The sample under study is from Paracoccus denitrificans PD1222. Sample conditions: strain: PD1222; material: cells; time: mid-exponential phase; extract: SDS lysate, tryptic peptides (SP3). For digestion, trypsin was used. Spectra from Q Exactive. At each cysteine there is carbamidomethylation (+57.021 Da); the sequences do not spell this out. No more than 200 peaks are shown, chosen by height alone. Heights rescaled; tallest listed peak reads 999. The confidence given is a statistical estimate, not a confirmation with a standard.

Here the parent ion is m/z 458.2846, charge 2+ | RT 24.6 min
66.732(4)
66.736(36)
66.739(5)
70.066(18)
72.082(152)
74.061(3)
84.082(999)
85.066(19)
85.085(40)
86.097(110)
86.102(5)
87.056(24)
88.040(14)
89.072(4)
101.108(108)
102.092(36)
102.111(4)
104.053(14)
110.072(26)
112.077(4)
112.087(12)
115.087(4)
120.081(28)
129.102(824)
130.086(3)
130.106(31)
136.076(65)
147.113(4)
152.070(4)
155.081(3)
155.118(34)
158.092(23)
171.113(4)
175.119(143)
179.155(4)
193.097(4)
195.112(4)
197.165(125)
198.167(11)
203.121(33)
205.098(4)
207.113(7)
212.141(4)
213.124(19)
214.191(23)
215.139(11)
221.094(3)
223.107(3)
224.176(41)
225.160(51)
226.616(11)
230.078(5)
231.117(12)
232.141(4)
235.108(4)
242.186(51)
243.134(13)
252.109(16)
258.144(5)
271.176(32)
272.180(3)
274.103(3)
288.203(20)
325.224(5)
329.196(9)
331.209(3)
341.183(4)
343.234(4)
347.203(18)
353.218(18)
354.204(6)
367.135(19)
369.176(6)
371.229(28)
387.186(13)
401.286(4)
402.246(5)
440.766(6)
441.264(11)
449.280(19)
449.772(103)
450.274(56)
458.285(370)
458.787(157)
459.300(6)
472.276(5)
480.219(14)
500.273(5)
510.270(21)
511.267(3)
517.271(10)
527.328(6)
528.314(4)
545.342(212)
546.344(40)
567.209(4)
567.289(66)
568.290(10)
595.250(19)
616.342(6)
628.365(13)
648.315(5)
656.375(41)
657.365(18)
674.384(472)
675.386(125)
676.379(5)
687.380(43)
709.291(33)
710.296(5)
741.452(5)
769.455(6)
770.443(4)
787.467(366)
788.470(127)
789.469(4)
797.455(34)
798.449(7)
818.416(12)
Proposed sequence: KLESGILR
Confidence in the match: very high, 99%
Could also be: nothing close
Modified residues: none
Theoretical neutral mass: 914.5549 Da
Error: -0.3 ppm
Intensity explained: 65%
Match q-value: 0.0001
Taxon: Paracoccus denitrificans
Peak annotations:
175.119 y1
288.203 y2
401.286 y3
545.342 y5
674.384 y6
787.467 y7
242.186 b2
371.229 b3
258.144 b5++
628.365 b6
741.452 b7
158.092 y1-NH3
271.176 y2-NH3
527.328 y5-H2O
528.314 y5-NH3
656.375 y6-H2O
769.455 y7-H2O
770.443 y7-NH3
224.176 b2-H2O
225.160 b2-NH3
353.218 b3-H2O
354.204 b3-NH3
101.108 a1
214.191 a2
343.234 a3
449.280 parent-H2O++
449.772 parent-NH3++
458.285 parent++
274.103 int(ESG)
387.186 int(LESG)
84.082 Imm-K-NH3
86.097 Imm-L/I
112.087 Imm-R-NH3
85.085 Imm-K-NH3 iso1
102.111 a1 iso1
272.180 y2-NH3 iso1
450.274 parent-NH3++ iso1
458.787 parent++ iso1
546.344 y5 iso1
675.386 y6 iso1
788.470 y7 iso1
789.469 y7 iso2